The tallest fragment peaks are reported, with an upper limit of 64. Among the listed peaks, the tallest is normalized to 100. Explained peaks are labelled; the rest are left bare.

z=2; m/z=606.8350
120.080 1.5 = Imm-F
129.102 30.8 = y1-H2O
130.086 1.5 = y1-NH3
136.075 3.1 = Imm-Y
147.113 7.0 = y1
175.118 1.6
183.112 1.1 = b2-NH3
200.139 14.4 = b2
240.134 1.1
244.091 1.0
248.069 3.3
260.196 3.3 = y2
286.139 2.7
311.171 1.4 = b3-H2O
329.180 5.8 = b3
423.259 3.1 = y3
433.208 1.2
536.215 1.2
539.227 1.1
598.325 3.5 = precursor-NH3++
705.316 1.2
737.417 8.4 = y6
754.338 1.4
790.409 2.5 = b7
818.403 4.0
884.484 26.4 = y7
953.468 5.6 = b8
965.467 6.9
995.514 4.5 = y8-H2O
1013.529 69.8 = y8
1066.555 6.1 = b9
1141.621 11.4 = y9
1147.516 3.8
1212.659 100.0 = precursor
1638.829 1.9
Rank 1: AKEFTNVYIK [very high, 99%]
Modifications: none | Theoretical neutral mass: 1211.6550 Da | Mass error: +0.3 ppm | Matched intensity: 91% | Cleavages seen: 7 of 9 | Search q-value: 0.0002 | Neutral mass: 1211.655 Da

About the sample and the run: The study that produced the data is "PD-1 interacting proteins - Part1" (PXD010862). The sample comes from Mus musculus. The study identifies proteins interacting with the coinhibitory receptor PD-1 in primary mouse CD4+ effector T cells by affinity purification of endogenously Twin-Strep-tagged PD-1 followed by mass spectrometry. Cells from PD-1-OST knock-in mice and from wild-type control mice were left unstimulated or treated with pervanadate for 2, 5 or 15 min, in three independent biological replicates. Recorded for this sample: material: CD4+ effector T cells; extract: Strep-Tactin affinity purification of PD-1 complexes. Peptides were produced with trypsin as the protease. The instrument was Orbitrap Fusion Lumos. Fragment peaks have been charge-reduced to 1+ wherever their charge could be determined.